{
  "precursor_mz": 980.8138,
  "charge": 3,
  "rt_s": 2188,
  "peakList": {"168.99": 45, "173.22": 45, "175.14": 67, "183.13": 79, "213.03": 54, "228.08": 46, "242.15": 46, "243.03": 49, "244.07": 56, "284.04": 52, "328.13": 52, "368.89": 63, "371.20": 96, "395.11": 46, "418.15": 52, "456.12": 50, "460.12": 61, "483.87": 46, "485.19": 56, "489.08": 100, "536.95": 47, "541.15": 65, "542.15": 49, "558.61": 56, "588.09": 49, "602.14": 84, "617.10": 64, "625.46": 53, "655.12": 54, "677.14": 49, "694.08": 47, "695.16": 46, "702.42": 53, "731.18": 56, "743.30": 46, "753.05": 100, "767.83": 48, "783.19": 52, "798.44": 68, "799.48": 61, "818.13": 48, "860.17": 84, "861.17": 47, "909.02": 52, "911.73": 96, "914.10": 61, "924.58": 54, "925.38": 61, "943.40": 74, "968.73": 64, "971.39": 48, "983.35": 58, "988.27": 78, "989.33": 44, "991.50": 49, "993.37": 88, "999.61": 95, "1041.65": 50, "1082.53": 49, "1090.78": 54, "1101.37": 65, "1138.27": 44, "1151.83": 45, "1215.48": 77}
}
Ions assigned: 418.15 (y_3 +NER), 489.08 (y_4 +A), 602.14 (y_5 +L), 731.18 (y_6 +E), 860.17 (y_7 +E), 988.27 (y_8 +Q), 1101.37 (y_9 +L), 1215.48 (y_10 +N), 999.61 (y_17 2+), 243.03 (b_2 +LE), 541.15 (b_5 +QLG), 943.40 (b_9), 743.30 (b_7 or b_14 2+), 861.17 (y_7 iso1), 989.33 (y_8 iso1)
Peptide call: LEQLGAMSLPDAEELQNLQEELANER - secure
Molecular formula: C123H202N34O47S; Monoisotopic mass: 2939.4182 Da; Precursor mass error: +0.5 ppm; Bonds covered: 11 of 25; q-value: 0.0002; Protein match: Kinesin-like protein Klp61F (Klp61F, P46863); Location: 691-716; Protein's organism: Drosophila melanogaster; Observed mass: 2939.420 Da; Order taken from the database: L1-E2, Q3-G5, A6-L9, P10-Q16, N24-R26

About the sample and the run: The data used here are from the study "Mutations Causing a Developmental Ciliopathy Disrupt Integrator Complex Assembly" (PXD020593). The study covers Drosophila melanogaster and Homo sapiens. The sample: strain: S2. Proteolytic enzyme: trypsin. The instrument was Orbitrap Fusion. Low-resolution MS/MS; allow 0.5 m/z on fragment masses.